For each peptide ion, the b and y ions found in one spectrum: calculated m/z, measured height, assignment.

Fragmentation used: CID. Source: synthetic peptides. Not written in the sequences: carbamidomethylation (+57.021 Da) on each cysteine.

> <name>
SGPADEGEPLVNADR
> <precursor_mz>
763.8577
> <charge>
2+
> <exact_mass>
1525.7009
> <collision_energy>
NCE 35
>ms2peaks
[242.114,1.0] [b3] [290.146,1.9] [y2] [313.151,2.0] [b4] [361.183,3.8] [y3] [428.178,8.9] [b5]
[457.241,0.5] [y8 2+] [475.226,30.0] [y4] [485.751,0.1] [y9 2+] [550.273,0.5] [y10 2+] [557.220,6.1] [b6]
[574.294,8.3] [y5] [614.242,2.9] [b7] [643.305,0.2] [y12 2+] [687.378,2.1] [y6] [691.831,49.5] [y13 2+]
[720.342,3.4] [y14 2+] [743.284,32.9] [b8] [784.431,100.0] [y7] [840.337,0.8] [b9] [913.474,9.1] [y8]
[953.421,5.3] [b10] [970.495,37.2] [y9] [1052.490,18.9] [b11] [1099.538,20.9] [y10] [1166.532,2.7] [b12]
[1214.565,12.0] [y11] [1237.570,1.8] [b13] [1285.602,1.3] [y12] [1352.596,3.0] [b14]

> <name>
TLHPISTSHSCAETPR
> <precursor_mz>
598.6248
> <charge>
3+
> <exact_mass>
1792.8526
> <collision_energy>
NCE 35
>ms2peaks
[175.119,0.1] [y1] [187.113,0.8] [y3 2+] [215.139,0.3] [b2] [225.129,0.1] [b4 2+] [272.172,0.5] [y2]
[325.187,0.1] [b6 2+] [352.198,14.6] [b3] [367.169,0.3] [y6 2+] [373.219,1.9] [y3] [410.685,0.5] [y7 2+]
[419.227,0.1] [b8 2+] [449.251,0.2] [b4] [479.214,1.7] [y8 2+] [487.756,1.3] [b9 2+] [502.262,1.1] [y4]
[522.730,0.9] [y9 2+] [531.272,1.5] [b10 2+] [562.335,0.4] [b5] [573.254,2.5] [y10 2+] [573.299,2.5] [y5]
[611.288,0.4] [b11 2+] [616.770,4.6] [y11 2+] [646.806,0.7] [b12 2+] [649.367,0.1] [b6] [673.312,3.7] [y12 2+]
[711.328,1.5] [b13 2+] [721.838,100.0] [y13 2+] [733.330,2.7] [y6] [750.414,0.3] [b7] [761.851,0.3] [b14 2+]
[790.368,9.9] [y14 2+] [810.378,0.1] [b15 2+] [820.362,5.2] [y7] [837.446,0.6] [b8] [846.910,0.2] [y15 2+]
[957.421,0.9] [y8] [974.505,0.4] [b9] [1044.453,0.6] [y9] [1061.537,0.1] [b10] [1145.500,0.3] [y10]
[1232.532,0.7] [y11] [1292.605,0.1] [b12] [1345.616,0.2] [y12] [1442.669,0.1] [y13]

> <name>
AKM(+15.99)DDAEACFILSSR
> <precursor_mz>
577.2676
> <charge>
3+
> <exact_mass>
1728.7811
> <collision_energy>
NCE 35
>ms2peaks
[175.095,1.8] [y3 2+] [175.119,1.8] [y1] [200.139,0.6] [b2] [231.604,1.7] [b4 2+] [231.637,1.7] [y4 2+]
[262.151,12.9] [y2] [288.179,4.8] [y5 2+] [289.118,1.0] [b5 2+] [324.637,0.6] [b6 2+] [347.175,1.0] [b3]
[349.183,53.0] [y3] [361.713,6.5] [y6 2+] [389.158,2.4] [b7 2+] [424.676,9.2] [b8 2+] [441.729,10.3] [y7 2+]
[462.202,85.2] [b4] [462.267,85.2] [y4] [477.247,8.5] [y8 2+] [504.692,23.3] [b9 2+] [541.769,8.6] [y9 2+]
[575.351,0.1] [y5] [578.226,0.2] [b10 2+] [634.768,100.0] [b11 2+] [634.801,100.0] [y11 2+] [648.266,6.0] [b6]
[691.310,82.4] [b12 2+] [692.314,11.9] [y12 2+] [722.420,28.5] [y6] [734.826,35.2] [b13 2+] [765.832,4.0] [y13 2+]
[777.308,10.2] [b7] [778.342,10.7] [b14 2+] [848.345,6.4] [b8] [882.450,8.8] [y7] [953.487,2.3] [y8]
[1008.376,9.6] [b9] [1082.530,0.2] [y9] [1155.445,6.1] [b10] [1268.529,0.6] [b11] [1268.594,0.6] [y11]

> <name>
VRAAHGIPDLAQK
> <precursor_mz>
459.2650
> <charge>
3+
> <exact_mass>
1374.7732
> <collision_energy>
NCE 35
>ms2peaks
[138.089,0.1] [y2 2+] [147.113,2.5] [y1] [164.111,0.1] [b3 2+] [230.150,0.2] [y4 2+] [256.177,0.3] [b2]
[268.159,12.4] [b5 2+] [275.171,2.3] [y2] [287.663,1.0] [y5 2+] [296.669,68.5] [b6 2+] [327.214,1.3] [b3]
[336.190,39.9] [y6 2+] [346.208,2.2] [y3] [353.211,78.4] [b7 2+] [392.732,1.3] [y7 2+] [398.251,3.0] [b4]
[401.738,1.8] [b8 2+] [421.243,1.8] [y8 2+] [459.251,0.1] [b9 2+] [459.293,0.1] [y4] [515.793,3.9] [b10 2+]
[525.291,2.3] [y10 2+] [535.310,6.0] [b5] [551.312,5.6] [b11 2+] [560.809,1.7] [y11 2+] [574.320,6.2] [y5]
[592.331,23.4] [b6] [615.341,9.6] [b12 2+] [638.860,0.5] [y12 2+] [671.372,100.0] [y6] [705.415,24.3] [b7]
[784.456,1.0] [y7] [802.468,0.1] [b8] [841.478,4.7] [y8] [917.495,0.2] [b9] [1030.579,0.2] [b10]
[1101.616,0.2] [b11] [1120.611,0.1] [y11]

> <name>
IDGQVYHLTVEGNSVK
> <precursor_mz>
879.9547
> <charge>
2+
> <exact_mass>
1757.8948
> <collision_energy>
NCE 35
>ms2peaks
[286.140,0.6] [b3] [333.213,1.9] [y3] [414.198,2.8] [b4] [417.222,0.2] [y8 2+] [447.256,0.6] [y4]
[504.278,9.5] [y5] [513.267,4.1] [b5] [514.264,1.3] [b9 2+] [542.293,3.0] [y10 2+] [623.825,3.5] [y11 2+]
[628.320,0.9] [b11 2+] [633.320,13.5] [y6] [656.830,0.8] [b12 2+] [673.359,5.3] [y12 2+] [676.330,2.5] [b6]
[713.852,1.3] [b13 2+] [732.389,12.0] [y7] [737.388,2.1] [y13 2+] [757.368,10.5] [b14 2+] [765.899,100.0] [y14 2+]
[806.902,2.5] [b15 2+] [813.389,15.3] [b7] [823.413,11.1] [y15 2+] [833.436,28.9] [y8] [926.473,17.3] [b8]
[946.520,24.8] [y9] [1027.521,8.4] [b9] [1083.579,36.8] [y10] [1126.589,7.5] [b10] [1246.643,36.2] [y11]
[1255.632,12.6] [b11] [1312.653,1.5] [b12] [1345.711,7.0] [y12] [1426.696,2.3] [b13] [1513.728,1.3] [b14]
[1530.791,0.4] [y14] [1612.797,1.9] [b15]

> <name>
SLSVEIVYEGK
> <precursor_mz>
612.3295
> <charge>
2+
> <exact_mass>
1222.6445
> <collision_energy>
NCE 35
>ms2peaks
[201.123,16.8] [b2] [204.134,8.6] [y2] [288.155,8.8] [b3] [298.158,2.8] [y5 2+] [333.177,20.0] [y3]
[387.224,5.0] [b4] [419.221,3.2] [y7 2+] [468.755,4.6] [y8 2+] [496.240,44.8] [y4] [512.271,15.6] [y9 2+]
[516.266,15.1] [b5] [568.814,20.9] [y10 2+] [595.309,100.0] [y5] [629.350,15.1] [b6] [708.393,26.4] [y6]
[728.419,24.0] [b7] [837.435,48.3] [y7] [891.482,23.9] [b8] [936.504,16.8] [y8] [1020.525,14.4] [b9]
[1023.536,82.2] [y9] [1077.546,17.3] [b10]

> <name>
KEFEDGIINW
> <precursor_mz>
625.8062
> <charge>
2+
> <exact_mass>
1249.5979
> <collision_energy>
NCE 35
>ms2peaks
[205.097,28.1] [y1] [258.145,1.3] [b2] [319.140,53.8] [y2] [405.213,4.1] [b3] [410.198,0.5] [b7 2+]
[432.224,28.3] [y3] [466.740,1.7] [b8 2+] [523.761,29.4] [b9 2+] [534.256,12.0] [b4] [545.308,2.6] [y4]
[602.330,10.0] [y5] [649.283,8.3] [b5] [706.304,1.9] [b6] [717.357,5.5] [y6] [819.388,55.8] [b7]
[846.399,2.6] [y7] [932.472,97.7] [b8] [993.468,2.7] [y8] [1046.515,100.0] [b9] [1122.510,0.4] [y9]

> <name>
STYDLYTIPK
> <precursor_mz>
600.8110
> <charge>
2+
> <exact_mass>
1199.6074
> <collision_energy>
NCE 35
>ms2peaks
[189.087,15.6] [b2] [244.166,89.0] [y2] [311.184,0.9] [y5 2+] [352.150,4.4] [b3] [357.250,32.2] [y3]
[425.239,2.4] [y7 2+] [458.297,43.0] [y4] [467.177,18.9] [b4] [506.771,69.9] [y8 2+] [557.295,23.2] [y9 2+]
[580.261,41.1] [b5] [621.361,75.9] [y5] [734.445,32.4] [y6] [743.325,18.1] [b6] [844.372,21.6] [b7]
[849.472,59.1] [y7] [957.456,50.2] [b8] [1012.535,100.0] [y8] [1054.509,15.2] [b9] [1113.583,0.4] [y9]

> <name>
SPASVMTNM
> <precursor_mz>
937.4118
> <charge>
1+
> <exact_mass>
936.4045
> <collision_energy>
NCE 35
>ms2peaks
[264.101,0.6] [y2] [343.161,8.9] [b4] [365.149,12.7] [y3] [442.230,54.5] [b5] [496.189,29.5] [y4]
[573.270,100.0] [b6] [595.258,17.6] [y5] [674.318,70.4] [b7] [682.290,24.2] [y6] [753.327,96.1] [y7]
[788.361,92.0] [b8] [850.380,5.5] [y8]

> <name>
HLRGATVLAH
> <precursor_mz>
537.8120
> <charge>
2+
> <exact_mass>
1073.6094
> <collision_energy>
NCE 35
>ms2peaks
[156.077,13.2] [y1] [227.114,12.0] [y2] [251.150,1.1] [b2] [268.159,0.1] [b5 2+] [306.179,0.1] [y6 2+]
[318.682,0.2] [b6 2+] [340.198,5.9] [y3] [368.217,2.9] [b7 2+] [407.251,1.8] [b3] [412.741,0.4] [y8 2+]
[424.759,13.4] [b8 2+] [439.266,1.9] [y4] [460.277,22.8] [b9 2+] [464.273,0.8] [b4] [469.283,6.2] [y9 2+]
[611.351,0.4] [y6] [636.358,1.3] [b6] [668.373,1.7] [y7] [735.426,12.9] [b7] [824.474,2.9] [y8]
[848.510,29.0] [b8] [919.547,100.0] [b9] [937.558,3.3] [y9]

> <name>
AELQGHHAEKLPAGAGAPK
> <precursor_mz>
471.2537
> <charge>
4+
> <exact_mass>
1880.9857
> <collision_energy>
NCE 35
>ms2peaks
[147.113,0.1] [y1] [158.105,0.1] [y3 2+] [201.087,8.9] [b2] [222.134,0.1] [y5 2+] [244.166,1.1] [y2]
[250.645,0.1] [y6 2+] [258.461,0.1] [b7 3+] [282.140,0.1] [b8 3+] [286.164,0.2] [y7 2+] [314.171,1.5] [b3]
[315.203,0.3] [y3] [318.659,0.1] [b6 2+] [325.154,0.1] [b9 3+] [334.690,10.2] [y8 2+] [367.853,0.1] [b10 3+]
[370.549,0.1] [y12 3+] [372.224,1.8] [y4] [387.188,1.2] [b7 2+] [391.232,2.4] [y9 2+] [405.547,0.1] [b11 3+]
[416.235,2.7] [y13 3+] [422.707,0.7] [b8 2+] [437.898,1.2] [b12 3+] [442.230,1.7] [b4] [443.261,1.2] [y5]
[455.279,0.8] [y10 2+] [461.577,2.5] [b13 3+] [480.585,0.3] [b14 3+] [480.928,6.0] [y15 3+] [487.228,0.2] [b9 2+]
[499.251,0.7] [b5] [500.283,3.8] [y6] [504.264,2.2] [b15 3+] [519.801,0.6] [y11 2+] [523.271,0.4] [b16 3+]
[523.615,11.8] [y16 3+] [546.950,3.9] [b17 3+] [551.275,1.2] [b10 2+] [555.319,5.3] [y12 2+] [561.309,100.0] [y17 3+]
[571.320,1.5] [y7] [579.301,1.1] [b18 3+] [604.323,9.3] [y18 3+] [607.817,1.2] [b11 2+] [623.849,1.9] [y13 2+]
[636.310,0.5] [b6] [668.373,8.8] [y8] [692.378,0.8] [y14 2+] [720.889,4.5] [y15 2+] [773.369,0.9] [b7]
[781.457,0.9] [y9] [784.918,0.6] [y16 2+] [819.921,1.5] [b17 2+] [844.406,0.1] [b8] [909.552,0.1] [y10]
[973.449,0.1] [b9] [1038.594,0.1] [y11] [1109.631,0.1] [y12]

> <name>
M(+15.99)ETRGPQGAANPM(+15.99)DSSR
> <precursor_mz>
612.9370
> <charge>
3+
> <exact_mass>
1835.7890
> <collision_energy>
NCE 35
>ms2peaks
[175.095,0.8] [y3 2+] [175.119,0.8] [y1] [232.609,0.3] [y4 2+] [262.151,2.3] [y2] [277.085,4.8] [b2]
[296.131,1.2] [b5 2+] [306.126,0.8] [y5 2+] [344.658,1.7] [b6 2+] [349.183,9.2] [y3] [354.653,54.1] [y6 2+]
[378.133,9.4] [b3] [408.687,14.0] [b7 2+] [411.674,21.1] [y7 2+] [437.198,9.9] [b8 2+] [447.193,4.9] [y8 2+]
[464.210,22.4] [y4] [472.716,39.9] [b9 2+] [482.711,3.4] [y9 2+] [508.235,55.2] [b10 2+] [511.222,11.0] [y10 2+]
[534.234,9.0] [b4] [565.256,62.0] [b11 2+] [613.783,0.3] [b12 2+] [623.778,4.3] [y12 2+] [652.288,6.9] [y13 2+]
[687.300,6.8] [b13 2+] [688.308,2.7] [b6] [708.298,100.0] [y6] [730.339,6.1] [y14 2+] [744.814,4.8] [b14 2+]
[780.863,25.9] [y15 2+] [788.330,6.3] [b15 2+] [816.367,11.7] [b7] [822.341,48.4] [y7] [831.846,7.2] [b16 2+]
[845.384,8.3] [y16 2+] [873.388,4.1] [b8] [893.378,19.1] [y8] [944.425,8.7] [b9] [964.415,3.8] [y9]
[1015.463,11.2] [b10] [1021.437,7.4] [y10] [1129.505,16.1] [b11] [1149.495,0.4] [y11] [1459.671,0.1] [y14]

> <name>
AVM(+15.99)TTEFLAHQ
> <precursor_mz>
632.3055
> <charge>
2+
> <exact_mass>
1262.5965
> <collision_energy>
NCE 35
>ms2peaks
[284.135,17.7] [y2] [308.166,0.1] [y5 2+] [318.148,9.8] [b3] [355.172,22.5] [y3] [419.196,6.4] [b4]
[423.211,0.3] [y7 2+] [468.257,28.3] [y4] [520.244,8.4] [b5] [547.253,100.0] [y9 2+] [559.271,26.5] [b10 2+]
[596.787,4.0] [y10 2+] [615.325,54.1] [y5] [649.286,6.4] [b6] [744.367,39.1] [y6] [796.355,19.2] [b7]
[845.415,19.9] [y7] [909.439,24.6] [b8] [946.463,34.0] [y8] [980.476,30.0] [b9] [1093.498,15.1] [y9]
[1117.535,18.3] [b10]